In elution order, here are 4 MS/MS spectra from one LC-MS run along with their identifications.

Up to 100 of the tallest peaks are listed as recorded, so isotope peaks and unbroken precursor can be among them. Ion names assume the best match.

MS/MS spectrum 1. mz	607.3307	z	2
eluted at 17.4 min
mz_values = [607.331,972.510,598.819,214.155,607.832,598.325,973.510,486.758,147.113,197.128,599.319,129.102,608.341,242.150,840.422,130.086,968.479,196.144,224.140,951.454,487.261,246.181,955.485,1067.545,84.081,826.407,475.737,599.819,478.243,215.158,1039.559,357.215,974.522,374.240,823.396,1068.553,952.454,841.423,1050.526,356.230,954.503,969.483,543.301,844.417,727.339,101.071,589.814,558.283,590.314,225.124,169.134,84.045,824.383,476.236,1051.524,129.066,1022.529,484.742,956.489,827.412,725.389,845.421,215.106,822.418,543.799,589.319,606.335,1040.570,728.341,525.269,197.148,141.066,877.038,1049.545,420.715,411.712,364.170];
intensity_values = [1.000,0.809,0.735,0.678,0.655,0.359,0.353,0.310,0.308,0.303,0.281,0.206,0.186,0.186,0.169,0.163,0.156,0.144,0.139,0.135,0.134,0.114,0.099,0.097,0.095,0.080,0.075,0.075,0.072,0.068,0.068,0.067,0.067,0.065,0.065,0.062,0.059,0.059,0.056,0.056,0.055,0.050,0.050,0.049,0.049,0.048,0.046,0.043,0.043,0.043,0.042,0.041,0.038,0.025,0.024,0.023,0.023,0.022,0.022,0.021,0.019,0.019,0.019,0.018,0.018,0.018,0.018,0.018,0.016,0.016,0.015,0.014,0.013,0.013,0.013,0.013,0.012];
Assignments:
  147.113 y1
  246.181 y2
  374.240 y3
  972.510 y8
  486.758 y8²⁺
  543.301 y9²⁺
  242.150 b2
  725.389 b6
  840.422 b7
  420.715 b7²⁺
  968.479 b8
  484.742 b8²⁺
  1067.545 b9
  129.102 y1-H2O
  130.086 y1-NH3
  356.230 y3-H2O
  357.215 y3-NH3
  954.503 y8-H2O
  955.485 y8-NH3
  478.243 y8-NH3²⁺
  224.140 b2-H2O
  225.124 b2-NH3
  823.396 b7-NH3
  411.712 b7-H2O²⁺
  951.454 b8-NH3
  475.737 b8-H2O²⁺
  1049.545 b9-H2O
  1050.526 b9-NH3
  525.269 b9-H2O²⁺
  101.071 a1
  214.155 a2
  598.325 parent-H2O²⁺
  598.819 parent-NH3²⁺
  607.331 parent²⁺
  727.339 PTREDQ internal
  84.045 E-H2O immonium
  84.081 K-NH3 immonium
  215.158 a2 iso1
  476.236 b8-H2O²⁺ iso1
  487.261 y8²⁺ iso1
  543.799 y9²⁺ iso1
  599.319 parent-NH3²⁺ iso1
  599.819 parent-NH3²⁺ iso2
  607.832 parent²⁺ iso1
  728.341 PTREDQ internal iso1
  841.423 b7 iso1
  952.454 b8-NH3 iso1
  956.489 y8-NH3 iso1
  969.483 b8 iso1
  973.510 y8 iso1
  974.522 y8 iso2
  1051.524 b9-NH3 iso1
  1068.553 b9 iso1
Candidate peptides:
* QLPTREDQVK	99%
Elemental formula: C51H88N16O18; Protein: Glycerol-3-phosphate dehydrogenase (100113822, A0A7M7QC69); Position in protein: 42-51; Organism: Nasonia vitripennis

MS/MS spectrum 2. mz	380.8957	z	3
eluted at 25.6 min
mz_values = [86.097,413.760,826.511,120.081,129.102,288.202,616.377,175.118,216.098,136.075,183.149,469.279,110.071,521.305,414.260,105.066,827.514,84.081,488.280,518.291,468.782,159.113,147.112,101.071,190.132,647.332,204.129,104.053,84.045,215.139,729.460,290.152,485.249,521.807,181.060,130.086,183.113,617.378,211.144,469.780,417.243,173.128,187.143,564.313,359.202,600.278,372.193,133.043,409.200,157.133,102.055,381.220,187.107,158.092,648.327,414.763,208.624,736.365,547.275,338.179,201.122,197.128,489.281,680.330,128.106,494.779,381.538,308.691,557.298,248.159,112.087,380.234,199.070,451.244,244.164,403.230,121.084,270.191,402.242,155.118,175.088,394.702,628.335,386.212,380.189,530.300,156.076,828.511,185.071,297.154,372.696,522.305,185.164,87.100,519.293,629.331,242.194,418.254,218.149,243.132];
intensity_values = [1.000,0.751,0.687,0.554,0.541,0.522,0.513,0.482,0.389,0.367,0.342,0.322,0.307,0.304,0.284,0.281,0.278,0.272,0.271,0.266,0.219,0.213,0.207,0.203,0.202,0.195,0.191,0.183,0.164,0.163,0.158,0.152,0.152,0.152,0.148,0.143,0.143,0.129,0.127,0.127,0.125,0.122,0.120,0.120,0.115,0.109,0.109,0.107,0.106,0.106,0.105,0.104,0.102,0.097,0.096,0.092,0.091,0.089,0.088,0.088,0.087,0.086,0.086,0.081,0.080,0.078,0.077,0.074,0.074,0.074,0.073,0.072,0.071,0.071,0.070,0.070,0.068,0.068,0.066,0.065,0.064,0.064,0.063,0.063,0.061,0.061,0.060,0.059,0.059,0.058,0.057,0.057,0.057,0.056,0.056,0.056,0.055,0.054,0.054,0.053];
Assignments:
  175.118 y1
  288.202 y2
  417.243 y3
  488.280 y4
  616.377 y5
  308.691 y5²⁺
  729.460 y6
  826.511 y7
  413.760 y7²⁺
  521.305 y9²⁺
  187.107 b2
  158.092 y1-NH3
  270.191 y2-H2O
  468.782 y8-H2O²⁺
  469.279 y8-NH3²⁺
  297.154 b3-H2O
  159.113 a2
  84.045 E-H2O immonium
  84.081 K-NH3 immonium
  86.097 L/I immonium
  101.071 Q immonium
  102.055 E immonium
  112.087 R-NH3 immonium
  87.100 L/I immonium iso1
  414.260 y7²⁺ iso1
  414.763 y7²⁺ iso2
  469.780 y8-NH3²⁺ iso1
  489.281 y4 iso1
  521.807 y9²⁺ iso1
  522.305 y9²⁺ iso2
  617.378 y5 iso1
  827.514 y7 iso1
  828.511 y7 iso2
Candidate peptides:
* VSQPIKAELR	99%
Elemental formula: C50H89N15O15; Protein: Protein phosphatase PP2A regulatory subunit A (100117468, A0A7M7T7M8); Position in protein: 160-169; Organism: Nasonia vitripennis

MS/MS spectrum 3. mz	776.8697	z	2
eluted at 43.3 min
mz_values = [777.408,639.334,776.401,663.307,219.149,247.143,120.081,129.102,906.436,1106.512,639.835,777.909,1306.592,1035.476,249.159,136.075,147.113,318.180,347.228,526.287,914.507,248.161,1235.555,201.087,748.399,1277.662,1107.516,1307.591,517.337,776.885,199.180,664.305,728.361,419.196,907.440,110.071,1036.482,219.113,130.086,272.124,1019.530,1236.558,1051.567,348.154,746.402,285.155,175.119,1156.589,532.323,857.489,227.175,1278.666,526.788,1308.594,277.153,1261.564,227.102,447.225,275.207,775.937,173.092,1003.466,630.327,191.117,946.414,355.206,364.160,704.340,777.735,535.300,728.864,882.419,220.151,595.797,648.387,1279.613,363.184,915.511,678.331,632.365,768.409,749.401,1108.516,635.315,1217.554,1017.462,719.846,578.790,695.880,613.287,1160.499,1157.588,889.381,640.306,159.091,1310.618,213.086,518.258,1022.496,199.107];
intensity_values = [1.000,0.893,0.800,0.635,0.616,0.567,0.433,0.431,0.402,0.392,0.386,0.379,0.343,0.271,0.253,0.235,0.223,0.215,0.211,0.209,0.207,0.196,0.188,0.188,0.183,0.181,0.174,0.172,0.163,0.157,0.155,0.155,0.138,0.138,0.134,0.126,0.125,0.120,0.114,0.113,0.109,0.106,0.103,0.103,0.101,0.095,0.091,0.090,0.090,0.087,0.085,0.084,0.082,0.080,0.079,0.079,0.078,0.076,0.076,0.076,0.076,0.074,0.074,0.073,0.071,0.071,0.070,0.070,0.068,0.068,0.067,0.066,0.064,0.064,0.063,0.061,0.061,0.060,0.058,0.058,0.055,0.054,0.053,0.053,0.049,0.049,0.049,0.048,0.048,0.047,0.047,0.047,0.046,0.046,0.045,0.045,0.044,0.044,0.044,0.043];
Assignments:
  147.113 y1
  248.161 y2
  347.228 y3
  517.337 y5
  632.365 y6
  746.402 y7
  906.436 y8
  1035.476 y9
  1106.512 y10
  1235.555 y11
  1306.592 y12
  247.143 b2
  318.180 b3
  447.225 b4
  518.258 b5
  129.102 y1-H2O
  130.086 y1-NH3
  1017.462 y9-H2O
  1217.554 y11-H2O
  219.149 a2
  272.124 AEA internal
  348.154 FAE internal
  120.081 F immonium
  220.151 a2 iso1
  907.440 y8 iso1
  1036.482 y9 iso1
  1107.516 y10 iso1
  1108.516 y10 iso2
  1236.558 y11 iso1
  1307.591 y12 iso1
  1308.594 y12 iso2
Candidate peptides:
* VFAEAEC[+57.0215]NDGIVTK	99%
Elemental formula: C66H105N17O24S; Protein: Uncharacterized protein (A0A7M7GDS7); Position in protein: 49-62; Organism: Nasonia vitripennis
Apparently also in the isolation window: YLPEHGPLDAWKK (2+), giving y2 275.207, b2 277.153, y4 532.323, b5 640.306, y7 857.489, y8 914.507, b9 1022.496, y9 1051.567, y11 1277.662, b11 1279.613

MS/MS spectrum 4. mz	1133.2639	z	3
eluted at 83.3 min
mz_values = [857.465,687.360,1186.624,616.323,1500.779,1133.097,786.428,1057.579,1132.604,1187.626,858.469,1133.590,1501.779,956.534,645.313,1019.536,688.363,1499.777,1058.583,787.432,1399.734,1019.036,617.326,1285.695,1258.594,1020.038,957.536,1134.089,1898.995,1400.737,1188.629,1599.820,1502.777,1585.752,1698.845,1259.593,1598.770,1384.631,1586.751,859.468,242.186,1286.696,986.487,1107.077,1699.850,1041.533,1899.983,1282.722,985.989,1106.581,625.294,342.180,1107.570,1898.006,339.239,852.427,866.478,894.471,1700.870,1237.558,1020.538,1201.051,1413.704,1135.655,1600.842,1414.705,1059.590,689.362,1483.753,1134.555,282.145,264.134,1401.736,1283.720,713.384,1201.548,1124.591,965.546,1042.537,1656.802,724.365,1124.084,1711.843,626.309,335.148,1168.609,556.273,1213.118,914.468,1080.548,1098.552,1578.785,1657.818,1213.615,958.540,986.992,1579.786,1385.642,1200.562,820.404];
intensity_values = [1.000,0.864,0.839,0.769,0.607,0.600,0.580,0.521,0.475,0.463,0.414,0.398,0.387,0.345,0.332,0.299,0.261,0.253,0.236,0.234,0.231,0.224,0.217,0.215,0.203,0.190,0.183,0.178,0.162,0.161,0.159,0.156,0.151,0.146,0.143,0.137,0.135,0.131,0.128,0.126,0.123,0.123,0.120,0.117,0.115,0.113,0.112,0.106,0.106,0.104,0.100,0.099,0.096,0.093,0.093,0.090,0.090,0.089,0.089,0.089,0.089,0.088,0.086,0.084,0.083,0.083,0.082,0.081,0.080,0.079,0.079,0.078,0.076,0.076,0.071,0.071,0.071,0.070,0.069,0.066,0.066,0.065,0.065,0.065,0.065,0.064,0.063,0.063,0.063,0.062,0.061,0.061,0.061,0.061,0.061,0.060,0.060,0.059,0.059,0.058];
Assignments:
  335.148 y2
  616.323 y5
  687.360 y6
  786.428 y7
  857.465 y8
  956.534 y9
  1057.579 y10
  1186.624 y11
  1285.695 y12
  1399.734 y13
  1500.779 y14
  1898.995 y18
  1578.785 y30²⁺
  242.186 b2
  339.239 b3
  866.478 b8
  965.546 b9
  1135.655 b11
  1282.722 b12
  1499.777 b14
  1898.006 b18
  1106.581 b21²⁺
  1168.609 y11-H2O
  1483.753 y14-NH3
  342.180 PPF internal
  625.294 PPFPAD internal
  617.326 y5 iso1
  688.363 y6 iso1
  689.362 y6 iso2
  787.432 y7 iso1
  858.469 y8 iso1
  859.468 y8 iso2
  957.536 y9 iso1
  958.540 y9 iso2
  1058.583 y10 iso1
  1059.590 y10 iso2
  1107.077 b21²⁺ iso1
  1107.570 b21²⁺ iso2
  1187.626 y11 iso1
  1188.629 y11 iso2
  1283.720 b12 iso1
  1286.696 y12 iso1
  1400.737 y13 iso1
  1401.736 y13 iso2
  1501.779 y14 iso1
  1502.777 y14 iso2
  1899.983 y18 iso1
Candidate peptides:
* LKPPFPADVGLFGC[+57.0215]PTTVTNVETVAVAPAIC[+57.0215]R	99%
Elemental formula: C153H245N39O44S2; Protein: NADH dehydrogenase [ubiquinone] flavoprotein 1, mitochondrial (100122492, A0A7M6UM57); Position in protein: 235-266; Organism: Nasonia vitripennis

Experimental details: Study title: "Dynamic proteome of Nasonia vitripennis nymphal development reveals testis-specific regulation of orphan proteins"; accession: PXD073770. The sample is from Nasonia vitripennis. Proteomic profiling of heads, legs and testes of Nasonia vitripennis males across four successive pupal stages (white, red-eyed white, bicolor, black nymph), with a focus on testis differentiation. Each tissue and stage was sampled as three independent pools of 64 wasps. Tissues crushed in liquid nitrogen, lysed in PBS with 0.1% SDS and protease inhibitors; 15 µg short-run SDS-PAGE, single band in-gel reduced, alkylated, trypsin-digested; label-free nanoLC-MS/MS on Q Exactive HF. The digestion used trypsin. Which instrument? Q Exactive HF.